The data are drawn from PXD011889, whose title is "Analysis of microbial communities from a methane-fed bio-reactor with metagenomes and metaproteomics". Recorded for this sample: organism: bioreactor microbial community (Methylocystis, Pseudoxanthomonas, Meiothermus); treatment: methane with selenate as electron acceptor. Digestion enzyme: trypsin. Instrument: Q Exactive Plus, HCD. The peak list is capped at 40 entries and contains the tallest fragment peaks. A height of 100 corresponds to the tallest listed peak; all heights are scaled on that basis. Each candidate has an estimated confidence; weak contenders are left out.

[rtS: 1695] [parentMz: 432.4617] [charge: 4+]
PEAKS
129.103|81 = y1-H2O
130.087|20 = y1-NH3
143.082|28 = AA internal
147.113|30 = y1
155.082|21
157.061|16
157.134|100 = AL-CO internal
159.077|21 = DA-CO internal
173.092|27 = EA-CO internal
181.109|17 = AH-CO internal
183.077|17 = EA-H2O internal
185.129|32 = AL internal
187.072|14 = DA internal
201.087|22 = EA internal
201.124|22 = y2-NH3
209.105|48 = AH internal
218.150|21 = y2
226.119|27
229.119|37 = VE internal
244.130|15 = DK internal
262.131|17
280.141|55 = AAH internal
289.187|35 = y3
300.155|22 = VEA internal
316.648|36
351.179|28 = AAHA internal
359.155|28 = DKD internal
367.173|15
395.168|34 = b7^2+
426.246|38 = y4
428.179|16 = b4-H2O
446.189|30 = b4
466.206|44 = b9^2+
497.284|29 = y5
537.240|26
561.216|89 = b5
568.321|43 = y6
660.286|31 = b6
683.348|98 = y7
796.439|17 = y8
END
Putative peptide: SDKDDVEAALDAAHAAK (prob. 0.99)
Calculated mass: 1725.8170 Da
Error: +0.4 ppm
Explained intensity: 88%
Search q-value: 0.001
Observed mass: 1725.818 Da
Residues whose order the peaks leave open: S1-D4